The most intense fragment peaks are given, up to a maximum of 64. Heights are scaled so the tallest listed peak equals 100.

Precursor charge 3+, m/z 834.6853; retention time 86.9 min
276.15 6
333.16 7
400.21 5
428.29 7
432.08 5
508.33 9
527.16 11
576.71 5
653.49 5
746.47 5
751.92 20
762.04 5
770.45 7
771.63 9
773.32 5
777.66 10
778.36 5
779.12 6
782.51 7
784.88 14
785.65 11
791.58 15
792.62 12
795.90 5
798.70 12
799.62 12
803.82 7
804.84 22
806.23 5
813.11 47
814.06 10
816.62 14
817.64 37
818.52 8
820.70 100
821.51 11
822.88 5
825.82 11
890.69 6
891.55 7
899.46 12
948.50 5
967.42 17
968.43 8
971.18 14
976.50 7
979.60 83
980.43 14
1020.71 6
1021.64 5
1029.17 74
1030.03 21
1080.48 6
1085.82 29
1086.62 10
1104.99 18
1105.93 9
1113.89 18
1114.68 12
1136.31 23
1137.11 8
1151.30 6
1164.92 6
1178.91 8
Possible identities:
1. (carb)-MGTIVC(cam)QDC(cam)NEAIHYFEDEK [likely]
Measured neutral mass: 2501.034 Da
Fragment ions: [(276.15, "y(2)"), (333.16, "b(3)"), (428.29, "b(4)-H2O"), (527.16, "b(5)-H2O"), (777.66, "y(12) 2+"), (899.46, "y(14) 2+"), (948.50, "b(8)"), (967.42, "y(7)"), (968.43, "y(7) M+1"), (979.60, "y(15) 2+"), (1029.17, "y(16) 2+"), (1080.48, "y(8)"), (1085.82, "y(17) 2+"), (1104.99, "b(18)-H2O 2+"), (1113.89, "b(18) 2+"), (1136.31, "y(18) 2+")]

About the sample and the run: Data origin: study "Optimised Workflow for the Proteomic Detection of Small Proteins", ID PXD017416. The origin of the sample is Bacillus subtilis subsp. subtilis str. 168. Conditions of this sample: strain: 168 trp+; material: cells; extract: Lys-C digest; method: LTQ Orbitrap Elite, CID. The peptide ions were fragmented by CID. The fragment scans are low resolution (about ±0.5 m/z).